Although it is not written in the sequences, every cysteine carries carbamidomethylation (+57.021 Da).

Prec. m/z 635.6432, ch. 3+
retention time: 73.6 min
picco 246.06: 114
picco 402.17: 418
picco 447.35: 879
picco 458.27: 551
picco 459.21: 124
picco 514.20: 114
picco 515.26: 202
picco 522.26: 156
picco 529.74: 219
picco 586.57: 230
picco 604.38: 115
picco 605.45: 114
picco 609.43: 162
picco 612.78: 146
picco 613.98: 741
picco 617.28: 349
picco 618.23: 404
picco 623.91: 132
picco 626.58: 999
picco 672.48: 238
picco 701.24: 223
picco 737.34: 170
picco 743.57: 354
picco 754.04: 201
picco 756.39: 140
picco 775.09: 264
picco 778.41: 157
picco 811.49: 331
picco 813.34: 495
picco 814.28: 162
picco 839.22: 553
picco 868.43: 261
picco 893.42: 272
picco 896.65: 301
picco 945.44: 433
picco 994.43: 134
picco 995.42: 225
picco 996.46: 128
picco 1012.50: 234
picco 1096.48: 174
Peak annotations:
y7	893.42
y7^2+	447.35
y9^2+	586.57
y11^2+	672.48
y12^2+	754.04
y13^2+	811.49
y15^2+	896.65
b9	1012.50
b11^2+	623.91
y6-H2O	778.41
y10-H2O^2+	612.78
b9-H2O	994.43
First choice: LGIDYTAYDPHIQENR - very likely
Monoisotopic mass: 1903.9064 Da
Mass error: +0.7 ppm
Bond coverage: 7 of 15
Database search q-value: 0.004
Source protein: UDP-N-acetyl-D-mannosaminuronic acid dehydrogenase (HNR31_001327, A0A7V9Z5R6)
Species: Thermaerobacillus caldiproteolyticus
Order not shown by the fragments: G2-I3, T6-A7, Y8-D9, P10-H11, I12-R16

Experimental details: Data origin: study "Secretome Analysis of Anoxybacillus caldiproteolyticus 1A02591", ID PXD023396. Organism(s): Thermaerobacillus caldiproteolyticus. Secreted proteases of a thermophilic deep-sea hydrothermal vent bacterium were surveyed to understand its role in organic nitrogen degradation. The strain was grown in casein medium and the culture supernatant proteome was analysed in a single run. Experimental condition: strain: 1A02591; material: culture supernatant (secretome); medium: casein medium (0.3% casein, 0.2% yeast extract, artificial seawater, pH 7.5); time: 12 h growth at 55°C; extract: TCA/acetone precipitated proteins, trypsin digest; genome: JAEILW000000000. Digestion protease: trypsin. Spectra from LTQ Orbitrap Elite, fragmentation method CID. Expect fragment mass errors of up to 0.5 m/z.